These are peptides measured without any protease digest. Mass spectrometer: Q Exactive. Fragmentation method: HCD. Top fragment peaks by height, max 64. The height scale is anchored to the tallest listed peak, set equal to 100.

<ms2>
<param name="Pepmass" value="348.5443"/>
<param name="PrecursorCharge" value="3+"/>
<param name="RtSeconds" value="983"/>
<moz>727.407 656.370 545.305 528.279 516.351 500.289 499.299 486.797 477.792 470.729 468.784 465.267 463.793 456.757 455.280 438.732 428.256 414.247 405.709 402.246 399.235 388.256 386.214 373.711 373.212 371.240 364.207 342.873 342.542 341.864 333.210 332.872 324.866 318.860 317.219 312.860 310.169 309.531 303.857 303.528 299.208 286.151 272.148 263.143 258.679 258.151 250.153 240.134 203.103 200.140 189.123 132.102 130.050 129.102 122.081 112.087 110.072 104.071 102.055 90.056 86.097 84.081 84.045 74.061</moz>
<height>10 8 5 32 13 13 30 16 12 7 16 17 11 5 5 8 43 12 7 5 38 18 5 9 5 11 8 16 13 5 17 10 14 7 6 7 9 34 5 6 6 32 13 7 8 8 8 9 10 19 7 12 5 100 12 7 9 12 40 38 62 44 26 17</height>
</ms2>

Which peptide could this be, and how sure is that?
RELEKAKVA, almost certain, 99%

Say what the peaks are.
Imm-E-H2O: 84.045
Imm-K-NH3: 84.081
Imm-L/I: 86.097
y1: 90.056
Imm-E: 102.055
Imm-R-NH3: 112.087
y2: 189.123
y5++: 258.679
b2: 286.151
y3-H2O: 299.208
y3: 317.219
prec-H2O+++: 342.542
prec-NH3+++: 342.873
b6++: 364.207
a3: 371.240
y4: 388.256
b3: 399.235
b7++: 428.256
b8-H2O++: 468.784
b8++: 477.792
y5: 516.351
b4: 528.279
b5: 656.370
b6: 727.407